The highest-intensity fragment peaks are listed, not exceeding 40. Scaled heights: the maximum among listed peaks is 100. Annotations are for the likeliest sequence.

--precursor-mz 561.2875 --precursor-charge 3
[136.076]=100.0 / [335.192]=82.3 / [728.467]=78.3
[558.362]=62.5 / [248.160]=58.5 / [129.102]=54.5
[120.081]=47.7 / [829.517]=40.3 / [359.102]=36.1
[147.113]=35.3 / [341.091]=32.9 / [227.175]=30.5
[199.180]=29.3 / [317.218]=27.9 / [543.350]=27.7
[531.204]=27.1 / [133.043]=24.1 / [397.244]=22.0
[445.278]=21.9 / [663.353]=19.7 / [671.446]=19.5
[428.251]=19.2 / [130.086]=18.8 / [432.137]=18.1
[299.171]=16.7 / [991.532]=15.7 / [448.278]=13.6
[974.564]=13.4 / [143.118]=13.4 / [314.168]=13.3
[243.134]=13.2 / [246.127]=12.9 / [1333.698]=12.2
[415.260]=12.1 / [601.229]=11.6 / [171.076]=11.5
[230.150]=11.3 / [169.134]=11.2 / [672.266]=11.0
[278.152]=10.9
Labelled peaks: 147.113 is y1 +K; 317.218 is y3 +GL; 445.278 is y4 +Q; 558.362 is y5 +I; 671.446 is y6 +I; 728.467 is y7 +G; 829.517 is y8 +T; 415.260 is y8(2+); 129.102 is y1-H2O; 130.086 is y1-NH3; 428.251 is y4-NH3; 974.564 is y9-H2O; 359.102 is b3-H2O; 601.229 is b5-H2O; 672.266 is b6-H2O; 199.180 is int(II-CO); 227.175 is int(II); 243.134 is int(LE); 299.171 is int(IQG); 133.043 is Imm-C(cam); 136.076 is Imm-Y
Match: ESC[+57.0215]LEAYTGIIQGLK, probability 99%
Mods: carbamidomethylation on C3 | Formula: C73H120N18O25S | Monoisotopic mass: 1680.8393 Da | Source protein: Importin N-terminal domain-containing protein (NEMVEDRAFT_v1g182805, A7RWP4) | Neutral mass: 1680.841 Da | Residues the ladder does not order: E1-Y7, G13-L14

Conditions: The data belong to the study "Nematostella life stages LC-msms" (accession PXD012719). The sample under study is from Nematostella vectensis. The peptides come from proteins digested with trypsin. The spectra were recorded on Q Exactive. Processing: isotope clusters collapsed and converted to charge 1; other peaks left as measured.